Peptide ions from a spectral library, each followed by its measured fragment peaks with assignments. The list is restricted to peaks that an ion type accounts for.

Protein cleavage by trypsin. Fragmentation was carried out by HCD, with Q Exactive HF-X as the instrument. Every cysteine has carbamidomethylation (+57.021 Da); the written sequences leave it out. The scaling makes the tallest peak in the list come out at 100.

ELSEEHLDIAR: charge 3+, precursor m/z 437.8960
- 102.057 ... 35.3 <a1>
- 110.073 ... 72.6 <imm. H>
- 175.121 ... 59.5 <y1>
- 215.143 ... 79.4 <a2>
- 225.126 ... 31.4 <b2-H2O>
- 359.246 ... 41.3 <y3>
- 362.713 ... 71.4 <y6^2>
- 418.232 ... 42.7 <y7-H2O^2>
- 427.236 ... 46.8 <y7^2>
- 474.273 ... 73.4 <y4>
- 482.753 ... 45.3 <y8-H2O^2>
- 535.276 ... 100.0 <y9^2>
- 587.359 ... 91.8 <y5>
- 724.421 ... 29.0 <y6>
Confidence: very strong

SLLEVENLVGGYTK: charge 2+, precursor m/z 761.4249
- 129.104 ... 12.2 <y1-H2O>
- 130.088 ... 8.0 <y1-NH3>
- 147.115 ... 20.6 <y1>
- 173.131 ... 74.6 <a2>
- 199.183 ... 12.8 <internal LL-CO>
- 201.126 ... 100.0 <b2>
- 215.142 ... 18.0 <internal LE-CO>
- 227.179 ... 8.3 <internal LL>
- 229.121 ... 14.4 <internal EV>
- 243.137 ... 44.1 <internal LE>
- 248.164 ... 13.1 <y2>
- 314.212 ... 35.3 <b3>
- 342.209 ... 7.9 <internal LEV>
- 411.230 ... 13.6 <y3>
- 425.245 ... 10.3 <b4-H2O>
- 443.256 ... 29.5 <b4>
- 468.253 ... 11.5 <y4>
- 525.273 ... 62.6 <y5>
- 624.344 ... 38.2 <y6>
- 737.431 ... 12.3 <y7>
- 851.474 ... 28.7 <y8>
- 980.518 ... 54.3 <y9>
- 1079.589 ... 54.0 <y10>
- 1190.623 ... 10.0 <y11-H2O>
- 1191.631 ... 10.7 <y11-H2O M+1>
- 1208.632 ... 36.9 <y11>
- 1321.717 ... 19.0 <y12>
Confidence: very strong

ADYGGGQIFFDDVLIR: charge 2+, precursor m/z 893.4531
- 120.083 ... 28.6 <imm. F>
- 136.078 ... 53.3 <imm. Y>
- 175.121 ... 22.0 <y1>
- 186.091 ... 8.4 <internal GQ>
- 243.112 ... 7.6 <internal GGQ>
- 288.207 ... 9.1 <y2>
- 300.133 ... 7.7 <internal GGGQ>
- 401.294 ... 14.0 <y3>
- 500.362 ... 18.9 <y4>
- 615.391 ... 17.8 <y5>
- 649.264 ... 20.4 <b7>
- 730.421 ... 17.5 <y6>
- 762.353 ... 10.1 <b8>
- 877.492 ... 42.1 <y7>
- 1024.561 ... 100.0 <y8>
- 1137.646 ... 44.9 <y9>
- 1265.703 ... 9.7 <y10>
- 1322.731 ... 13.8 <y11>
- 1379.750 ... 13.2 <y12>
- 1436.768 ... 12.1 <y13>
Confidence: very strong